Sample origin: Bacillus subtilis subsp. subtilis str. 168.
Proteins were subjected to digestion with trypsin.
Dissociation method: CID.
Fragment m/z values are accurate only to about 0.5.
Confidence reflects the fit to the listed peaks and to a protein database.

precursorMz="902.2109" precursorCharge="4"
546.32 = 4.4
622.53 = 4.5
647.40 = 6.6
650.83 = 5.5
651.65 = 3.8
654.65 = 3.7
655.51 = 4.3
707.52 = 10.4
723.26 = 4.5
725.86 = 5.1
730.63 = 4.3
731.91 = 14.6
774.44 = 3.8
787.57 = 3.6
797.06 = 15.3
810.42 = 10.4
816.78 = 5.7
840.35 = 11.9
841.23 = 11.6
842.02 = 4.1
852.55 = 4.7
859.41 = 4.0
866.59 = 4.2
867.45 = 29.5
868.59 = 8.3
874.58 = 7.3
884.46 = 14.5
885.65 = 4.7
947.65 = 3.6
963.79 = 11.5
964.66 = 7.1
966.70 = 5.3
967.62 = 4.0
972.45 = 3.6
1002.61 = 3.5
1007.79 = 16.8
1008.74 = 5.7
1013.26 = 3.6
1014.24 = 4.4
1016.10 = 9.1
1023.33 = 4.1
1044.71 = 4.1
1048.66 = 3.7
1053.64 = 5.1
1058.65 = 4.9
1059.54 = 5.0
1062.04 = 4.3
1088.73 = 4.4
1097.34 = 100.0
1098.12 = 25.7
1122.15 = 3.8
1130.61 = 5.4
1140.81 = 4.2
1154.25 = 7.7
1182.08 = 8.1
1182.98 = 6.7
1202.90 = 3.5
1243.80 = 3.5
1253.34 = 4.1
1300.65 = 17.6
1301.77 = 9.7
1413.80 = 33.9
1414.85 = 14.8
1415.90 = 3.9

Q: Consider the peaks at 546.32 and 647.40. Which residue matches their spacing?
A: The spacing of 101.08 matches threonine (T), whose residue mass is 101.05.

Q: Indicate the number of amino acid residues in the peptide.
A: It has 35 residues.

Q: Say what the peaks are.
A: 546.32 -> y5 | 647.40 -> y6 | 810.42 -> y7 | 867.45 -> y8 | 1053.64 -> y10 | 797.06 -> y15(2+) | 840.35 -> y16(2+) | 963.79 -> y18(2+) | 1013.26 -> y19(2+) | 1048.66 -> y20(2+) | 1097.34 -> y21(2+) | 1182.08 -> y23(2+) | 852.55 -> b9 | 1130.61 -> b11 | 1300.65 -> b13 | 1413.80 -> b14 | 707.52 -> b14(2+) | 1007.79 -> b20(2+) | 868.59 -> y8+i | 1301.77 -> b13+i | 1414.85 -> b14+i

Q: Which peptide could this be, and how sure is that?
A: {"AIAGEPAEIDYLGIPAVVFSEPELASVGYTEAQAK": 0.99}

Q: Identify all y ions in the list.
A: y5, y6, y7, y8, y10, y15, y16, y18, y19, y20, y21 and y23.

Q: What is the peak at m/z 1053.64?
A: m/z 1053.64 is labelled y10, which refers to the last 10 residues (SVGYTEAQAK), charge 1+.

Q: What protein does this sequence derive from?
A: Dihydrolipoyl dehydrogenase (pdhD, P21880), residues 336 to 370.

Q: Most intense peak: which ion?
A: The peak at m/z 1097.34 is y21(2+): the last 21 residues (PAVVFSEPELASVGYTEAQAK), charge 2+.